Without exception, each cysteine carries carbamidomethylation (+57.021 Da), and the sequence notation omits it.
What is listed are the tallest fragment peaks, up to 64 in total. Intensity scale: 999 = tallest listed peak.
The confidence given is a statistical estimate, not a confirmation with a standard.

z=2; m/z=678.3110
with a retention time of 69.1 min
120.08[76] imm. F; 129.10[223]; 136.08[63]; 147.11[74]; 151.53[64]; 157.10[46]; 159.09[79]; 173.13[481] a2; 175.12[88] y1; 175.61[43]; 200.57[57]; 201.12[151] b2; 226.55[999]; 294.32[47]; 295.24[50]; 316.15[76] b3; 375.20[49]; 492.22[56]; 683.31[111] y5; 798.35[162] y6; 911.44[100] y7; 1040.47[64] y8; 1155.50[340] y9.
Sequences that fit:
* TVDELDTMFER (prob. 0.99)
Mass error: -0.0 ppm
Cleavages seen: 6 of 10
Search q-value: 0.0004
Neutral mass: 1354.607 Da
Order not fixed by the main ion series: T1-V2, T7-E10

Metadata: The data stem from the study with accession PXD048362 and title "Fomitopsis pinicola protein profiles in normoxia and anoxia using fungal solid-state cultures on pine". This sample is of Fomitopsis pinicola origin. Proteins run briefly into SDS-PAGE, excised as a single band, trypsin digested; peptides analysed by LC-MS/MS on an Orbitrap (Q-Exactive HF / Exploris 480). The sample was digested using trypsin. Which instrument? Orbitrap Exploris 480.